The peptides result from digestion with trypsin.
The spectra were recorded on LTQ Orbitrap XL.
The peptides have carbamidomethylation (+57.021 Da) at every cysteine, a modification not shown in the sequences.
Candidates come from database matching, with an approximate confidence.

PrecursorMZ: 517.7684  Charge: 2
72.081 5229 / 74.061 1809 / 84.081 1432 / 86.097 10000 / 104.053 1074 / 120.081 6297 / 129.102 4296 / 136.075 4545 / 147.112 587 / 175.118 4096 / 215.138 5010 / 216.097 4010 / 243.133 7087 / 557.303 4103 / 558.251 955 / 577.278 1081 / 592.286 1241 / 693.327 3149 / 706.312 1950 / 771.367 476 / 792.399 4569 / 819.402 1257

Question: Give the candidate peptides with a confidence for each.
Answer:
- LEVTSGLCR [99%]

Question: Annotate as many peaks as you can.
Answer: [(72.081, "immonium V"), (74.061, "immonium T"), (86.097, "immonium L/I"), (175.118, "y1"), (215.138, "a2"), (243.133, "b2"), (592.286, "y5"), (693.327, "y6"), (792.399, "y7")]

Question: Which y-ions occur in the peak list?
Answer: y1, y5, y6 and y7.